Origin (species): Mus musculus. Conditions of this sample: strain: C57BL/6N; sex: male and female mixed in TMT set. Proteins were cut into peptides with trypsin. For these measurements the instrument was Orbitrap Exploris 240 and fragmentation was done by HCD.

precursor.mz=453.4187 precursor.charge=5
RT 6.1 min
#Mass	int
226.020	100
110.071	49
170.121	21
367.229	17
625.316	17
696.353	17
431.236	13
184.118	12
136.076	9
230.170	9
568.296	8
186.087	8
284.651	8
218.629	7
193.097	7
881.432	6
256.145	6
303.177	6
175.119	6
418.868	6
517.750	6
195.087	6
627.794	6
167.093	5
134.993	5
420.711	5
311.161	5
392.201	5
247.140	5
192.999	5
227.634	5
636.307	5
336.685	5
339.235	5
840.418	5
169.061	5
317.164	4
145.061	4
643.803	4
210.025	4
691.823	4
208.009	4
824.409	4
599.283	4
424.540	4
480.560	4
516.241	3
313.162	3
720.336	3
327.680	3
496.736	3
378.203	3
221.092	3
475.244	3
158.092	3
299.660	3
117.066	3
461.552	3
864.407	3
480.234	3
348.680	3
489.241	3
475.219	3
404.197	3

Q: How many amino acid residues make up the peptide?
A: Residues: 20.

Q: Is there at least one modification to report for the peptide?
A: Reportable modification: yes; a TMT 6/10/11-plex tag on the N-terminus.

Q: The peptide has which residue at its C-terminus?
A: Arginine, written R.

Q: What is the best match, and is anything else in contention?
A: (+229.16)-HSGSGQGHGYGQGQAGHQQR - 99%

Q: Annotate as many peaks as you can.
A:
y1+	175.119
y2+	303.177
y3+	431.236
y4+	568.296
y4++	284.651
y5+	625.316
y5++	313.162
y6+	696.353
y6++	348.680
y7+	824.409
y8+	881.432
y12++	643.803
y13+++	475.219
b1+	367.229
b1++	184.118
b2++	227.634
b3++	256.145
b4++	299.660
b6++	392.201
b7+	840.418
b7++	420.711
b8++	489.241
b9++	517.750
b10++	599.283
b11++	627.794
b11+++	418.868
b12++	691.823
b12+++	461.552
b13++	720.336
b13+++	480.560
y1-NH3+	158.092
y7-NH3++	404.197
y8-NH3+	864.407
y9-NH3++	496.736
b2-H2O++	218.629
b3-H2O++	247.140
b8-H2O++	480.234
a1+	339.235
SG-CO internal	117.066
SG internal	145.061
GH-CO internal	167.093
GQ internal	186.087
GY-CO internal	193.097
GH internal	195.087
GY internal	221.092
imm H	110.071
imm Y	136.076
cleaved tag	230.170

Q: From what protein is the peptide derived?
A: Filaggrin family member 2 (Flg2, A0AAA9WWH7), residues 3691 to 3710.

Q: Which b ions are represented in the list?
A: b1, b2, b3, b4, b6, b7, b8, b9, b10, b11, b12 and b13.

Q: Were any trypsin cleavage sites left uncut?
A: Zero.

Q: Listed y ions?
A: y1, y2, y3, y4, y5, y6, y7, y8, y12 and y13.